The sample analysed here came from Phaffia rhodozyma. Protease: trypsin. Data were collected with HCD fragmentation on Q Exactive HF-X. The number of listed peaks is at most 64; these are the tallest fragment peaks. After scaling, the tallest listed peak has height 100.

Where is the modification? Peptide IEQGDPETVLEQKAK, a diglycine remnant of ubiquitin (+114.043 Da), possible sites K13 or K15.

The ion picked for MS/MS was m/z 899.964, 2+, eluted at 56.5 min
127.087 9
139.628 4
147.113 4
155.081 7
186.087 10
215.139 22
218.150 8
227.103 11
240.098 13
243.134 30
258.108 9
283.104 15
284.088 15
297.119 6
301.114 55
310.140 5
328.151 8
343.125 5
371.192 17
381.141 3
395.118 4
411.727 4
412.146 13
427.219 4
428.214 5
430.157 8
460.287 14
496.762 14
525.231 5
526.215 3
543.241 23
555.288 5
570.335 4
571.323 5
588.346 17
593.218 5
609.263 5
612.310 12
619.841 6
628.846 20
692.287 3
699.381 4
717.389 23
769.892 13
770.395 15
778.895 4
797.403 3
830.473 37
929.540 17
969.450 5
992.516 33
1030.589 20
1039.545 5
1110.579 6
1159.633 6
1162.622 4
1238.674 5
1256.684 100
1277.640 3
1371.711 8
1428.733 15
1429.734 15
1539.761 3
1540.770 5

A modification at K13 accounts for y1 at 147.113 and y2 at 218.150, whereas one at K15 does not. The modification is on K13: IEQGDPETVLEQK[+114.0429]AK.

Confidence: very strong
Peak annotations: 147.113 is y1 | 186.087 is QG internal | 215.139 is a2 | 218.150 is y2 | 227.103 is PE internal | 240.098 is EQ-H2O internal | 243.134 is b2 | 258.108 is EQ internal | 301.114 is QGD internal | 310.140 is PET-H2O internal | 328.151 is PET internal | 371.192 is b3 | 427.219 is PETV internal | 428.214 is b4 | 430.157 is EQGD internal | 460.287 is y3 | 525.231 is b5-H2O | 526.215 is b5-NH3 | 543.241 is b5 | 570.335 is y4-H2O | 571.323 is y4-NH3 | 588.346 is y4 | 619.841 is y10-H2O++ | 628.846 is y10++ | 699.381 is y5-H2O | 717.389 is y5 | 769.892 is y13-H2O++ | 770.395 is y13-H2O++ M+1 | 778.895 is y13++ | 830.473 is y6 | 929.540 is y7 | 969.450 is b9 | 1030.589 is y8 | 1159.633 is y9 | 1238.674 is y10-H2O | 1256.684 is y10 | 1371.711 is y11 | 1428.733 is y12 | 1429.734 is y12 M+1 | 1539.761 is y13-NH3 | 1540.770 is y13-NH3 M+1